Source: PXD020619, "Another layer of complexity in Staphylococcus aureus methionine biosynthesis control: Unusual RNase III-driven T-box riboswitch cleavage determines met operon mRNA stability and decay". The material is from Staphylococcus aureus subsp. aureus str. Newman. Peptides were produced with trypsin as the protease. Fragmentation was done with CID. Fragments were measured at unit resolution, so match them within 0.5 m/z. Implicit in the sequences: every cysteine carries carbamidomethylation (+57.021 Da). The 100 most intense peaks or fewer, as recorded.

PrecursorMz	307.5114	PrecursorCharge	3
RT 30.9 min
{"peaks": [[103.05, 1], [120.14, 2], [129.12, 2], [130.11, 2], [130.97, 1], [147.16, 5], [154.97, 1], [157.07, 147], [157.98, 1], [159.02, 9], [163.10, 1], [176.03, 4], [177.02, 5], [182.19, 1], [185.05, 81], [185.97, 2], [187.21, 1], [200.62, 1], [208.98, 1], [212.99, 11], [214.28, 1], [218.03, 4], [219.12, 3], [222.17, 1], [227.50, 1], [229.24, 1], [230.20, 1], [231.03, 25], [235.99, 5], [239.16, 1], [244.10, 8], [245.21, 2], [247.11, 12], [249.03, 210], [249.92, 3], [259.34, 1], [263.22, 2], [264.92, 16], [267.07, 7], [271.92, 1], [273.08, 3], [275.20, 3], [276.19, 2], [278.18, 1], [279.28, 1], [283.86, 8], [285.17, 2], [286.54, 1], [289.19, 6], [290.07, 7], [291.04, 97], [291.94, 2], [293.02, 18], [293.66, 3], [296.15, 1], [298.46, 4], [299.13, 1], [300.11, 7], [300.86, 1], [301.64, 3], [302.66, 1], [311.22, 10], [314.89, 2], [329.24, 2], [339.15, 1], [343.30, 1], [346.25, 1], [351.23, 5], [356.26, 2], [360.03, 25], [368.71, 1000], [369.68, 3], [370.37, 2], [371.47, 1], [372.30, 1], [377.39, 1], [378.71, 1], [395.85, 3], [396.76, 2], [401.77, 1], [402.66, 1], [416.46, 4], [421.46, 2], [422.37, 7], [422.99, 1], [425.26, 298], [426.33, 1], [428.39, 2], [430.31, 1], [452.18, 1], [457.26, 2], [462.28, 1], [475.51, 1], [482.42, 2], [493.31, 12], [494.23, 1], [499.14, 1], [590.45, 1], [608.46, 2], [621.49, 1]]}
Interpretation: ALDQAFKK (90%)
Explained intensity: 70% | Bonds covered: 2 of 7 | From protein: Trigger factor (tig, A6QHK9) | Taxon: Staphylococcus aureus | Order not fixed by the main ion series: D3-K8
Fragment assignments:
ion	m/z
y6^2	368.71
y7^2	425.26
a2	157.07
b2	185.05